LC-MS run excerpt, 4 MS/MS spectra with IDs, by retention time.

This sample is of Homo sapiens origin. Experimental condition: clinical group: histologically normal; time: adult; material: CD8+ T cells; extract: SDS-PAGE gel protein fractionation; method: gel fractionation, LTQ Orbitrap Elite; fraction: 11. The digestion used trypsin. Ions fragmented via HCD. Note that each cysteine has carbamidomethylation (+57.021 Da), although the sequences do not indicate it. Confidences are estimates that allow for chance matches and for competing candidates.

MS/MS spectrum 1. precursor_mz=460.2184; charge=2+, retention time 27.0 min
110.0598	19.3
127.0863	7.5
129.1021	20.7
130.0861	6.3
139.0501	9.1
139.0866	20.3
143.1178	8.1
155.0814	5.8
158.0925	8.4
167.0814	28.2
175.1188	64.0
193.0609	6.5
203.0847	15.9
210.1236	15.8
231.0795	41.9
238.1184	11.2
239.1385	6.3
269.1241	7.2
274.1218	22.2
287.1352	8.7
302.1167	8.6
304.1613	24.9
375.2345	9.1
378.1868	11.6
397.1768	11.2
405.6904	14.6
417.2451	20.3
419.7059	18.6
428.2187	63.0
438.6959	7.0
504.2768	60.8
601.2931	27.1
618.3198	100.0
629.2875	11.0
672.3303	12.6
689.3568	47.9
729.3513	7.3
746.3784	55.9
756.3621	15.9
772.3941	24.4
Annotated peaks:
y1: 175.1188
y2: 304.1613
y3: 417.2451
y4: 504.2768
y5: 618.3198
y6: 689.3568
y7: 746.3784
b2: 231.0795
b3: 302.1167
y1-NH3: 158.0925
y2-NH3: 287.1352
y5-NH3: 601.2931
y6-NH3: 672.3303
y7-NH3: 729.3513
a2: 203.0847
a3: 274.1218
Peptide: (+42.01)-MGANSLER
ID confidence: 0.99
Bond coverage: 7 of 7
From protein: Heterogeneous nuclear ribonucleoprotein M (HNRNPM, P52272)

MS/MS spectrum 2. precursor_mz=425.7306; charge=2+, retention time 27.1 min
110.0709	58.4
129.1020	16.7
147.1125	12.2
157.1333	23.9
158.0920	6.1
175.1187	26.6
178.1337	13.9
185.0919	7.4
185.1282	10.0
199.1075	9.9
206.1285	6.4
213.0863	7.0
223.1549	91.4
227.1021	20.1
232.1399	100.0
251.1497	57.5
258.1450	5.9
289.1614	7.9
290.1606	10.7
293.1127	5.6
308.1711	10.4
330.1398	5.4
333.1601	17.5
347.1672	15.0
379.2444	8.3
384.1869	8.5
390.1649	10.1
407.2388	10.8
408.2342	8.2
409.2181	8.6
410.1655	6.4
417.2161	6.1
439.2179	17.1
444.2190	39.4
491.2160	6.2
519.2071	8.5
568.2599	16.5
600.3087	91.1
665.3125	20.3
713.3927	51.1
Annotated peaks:
y1: 175.1187
y2: 232.1399
y3: 347.1672
y4: 444.2190
y6: 600.3087
y7: 713.3927
b2: 251.1497
b3: 308.1711
b4: 407.2388
y1-NH3: 158.0920
y3-NH3: 330.1398
b3-H2O: 290.1606
a2: 223.1549
a4: 379.2444
precursor-NH3 2+: 417.2161
int PN(+0.98)-CO: 185.0919
int PN(+0.98): 213.0863
imm H: 110.0709
Peptide: HLGVPN(+0.98)GR
ID confidence: 0.99
Bond coverage: 7 of 7
From protein: Regulator of G-protein signaling 14 (RGS14, O43566)

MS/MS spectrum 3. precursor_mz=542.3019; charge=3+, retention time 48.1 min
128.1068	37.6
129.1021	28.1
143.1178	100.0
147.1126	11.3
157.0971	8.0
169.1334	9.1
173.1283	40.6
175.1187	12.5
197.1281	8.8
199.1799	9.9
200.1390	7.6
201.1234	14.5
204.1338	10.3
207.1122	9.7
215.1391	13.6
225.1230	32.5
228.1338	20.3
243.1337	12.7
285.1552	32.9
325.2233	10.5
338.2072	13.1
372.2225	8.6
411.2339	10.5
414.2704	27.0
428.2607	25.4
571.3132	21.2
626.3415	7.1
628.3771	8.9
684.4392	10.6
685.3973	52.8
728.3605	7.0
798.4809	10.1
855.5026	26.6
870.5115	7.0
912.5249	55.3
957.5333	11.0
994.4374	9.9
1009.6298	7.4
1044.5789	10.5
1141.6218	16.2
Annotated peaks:
y1: 147.1126
y2: 204.1338
y4: 414.2704
y7: 684.4392
y9: 870.5115
y10: 957.5333
y12: 1141.6218
y12 2+: 571.3132
b2: 243.1337
y1-H2O: 129.1021
y13-H2O 2+: 626.3415
b2-H2O: 225.1230
b3-H2O: 338.2072
a1: 128.1068
a2: 215.1391
Peptide: (+42.01)-LSLQPSSGEAAKPLGK
ID confidence: 0.99
Bond coverage: 8 of 15
From protein: Pro-interleukin-16 (IL16, Q14005)

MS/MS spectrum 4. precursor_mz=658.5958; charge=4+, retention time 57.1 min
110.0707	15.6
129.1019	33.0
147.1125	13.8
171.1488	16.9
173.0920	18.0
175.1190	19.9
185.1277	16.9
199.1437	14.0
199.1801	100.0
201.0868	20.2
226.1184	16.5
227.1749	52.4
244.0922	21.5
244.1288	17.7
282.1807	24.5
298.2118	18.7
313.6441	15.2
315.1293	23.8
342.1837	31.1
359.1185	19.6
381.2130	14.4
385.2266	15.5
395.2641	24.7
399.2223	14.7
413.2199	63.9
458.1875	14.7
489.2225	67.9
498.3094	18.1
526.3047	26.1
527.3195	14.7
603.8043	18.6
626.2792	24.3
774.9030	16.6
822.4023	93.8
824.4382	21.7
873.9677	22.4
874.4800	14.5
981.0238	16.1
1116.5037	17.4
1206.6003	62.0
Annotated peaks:
y1: 175.1190
y4: 489.2225
y5: 626.2792
y5 2+: 313.6441
y7: 822.4023
y11: 1206.6003
y11 2+: 603.8043
y14 2+: 774.9030
y15 2+: 824.4382
y16 2+: 873.9677
y18 2+: 981.0238
b2: 227.1749
b3: 298.2118
a2: 199.1801
int VV-CO: 171.1488
int AE-CO: 173.0920
int LA: 185.1277
int VV: 199.1437
int AE: 201.0868
int EN: 244.0922
int DK: 244.1288
int AEN: 315.1293
int NED: 359.1185
int NEDV: 458.1875
imm H: 110.0707
Peptide: LLAENEDVVVVDKPSSIPVHPCGR via the M+1 peak
ID confidence: 0.90
Bond coverage: 11 of 23
From protein: Pseudouridylate synthase RPUSD2 (RPUSD2, Q8IZ73)